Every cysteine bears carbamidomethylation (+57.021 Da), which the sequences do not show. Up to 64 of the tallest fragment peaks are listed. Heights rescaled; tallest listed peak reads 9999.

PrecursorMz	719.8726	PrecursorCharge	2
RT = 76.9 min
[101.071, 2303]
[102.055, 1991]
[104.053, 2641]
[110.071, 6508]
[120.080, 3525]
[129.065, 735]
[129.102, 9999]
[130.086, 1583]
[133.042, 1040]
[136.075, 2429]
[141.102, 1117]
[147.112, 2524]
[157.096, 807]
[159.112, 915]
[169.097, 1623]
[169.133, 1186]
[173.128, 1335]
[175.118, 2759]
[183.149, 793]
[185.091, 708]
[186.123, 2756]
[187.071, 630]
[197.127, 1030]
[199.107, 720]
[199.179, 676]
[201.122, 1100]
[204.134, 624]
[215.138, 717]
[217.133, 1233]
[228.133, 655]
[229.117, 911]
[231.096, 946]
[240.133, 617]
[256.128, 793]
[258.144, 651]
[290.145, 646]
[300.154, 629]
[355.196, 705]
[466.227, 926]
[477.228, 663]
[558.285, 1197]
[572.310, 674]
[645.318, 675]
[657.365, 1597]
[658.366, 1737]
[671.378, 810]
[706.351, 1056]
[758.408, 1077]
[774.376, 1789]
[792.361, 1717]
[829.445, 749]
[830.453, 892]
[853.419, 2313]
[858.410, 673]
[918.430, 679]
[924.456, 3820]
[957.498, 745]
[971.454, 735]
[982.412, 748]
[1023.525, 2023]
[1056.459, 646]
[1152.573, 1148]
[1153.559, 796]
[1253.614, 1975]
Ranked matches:
1. GKTEVAFGTMLER (confidence 99%)
Monoisotopic mass: 1437.7286 Da | Share of listed intensity explained: 30% | Protein match: Complement C1q-like protein 4 (LOC115589657, A0A671VTN4) | Residues: 35-47 | Taxon: Sparus aurata | Order taken from the database: G1-K2, G8-E12
Peak labels: immonium E = 102.06 | immonium M = 104.05 | immonium F = 120.08 | b_2-NH3 = 169.10 | y_1 = 175.12 | b_2 = 186.12 | internal-EVA = 300.15 | y_6 = 706.35 | y_7 = 853.42 | y_8 = 924.46 | y_9 = 1023.53 | y_10 = 1152.57 | y_11 = 1253.61

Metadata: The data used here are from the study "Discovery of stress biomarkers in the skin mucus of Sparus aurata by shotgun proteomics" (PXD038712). The sample material stems from Sparus aurata. Digestion: trypsin. Acquisition was done on Q Exactive.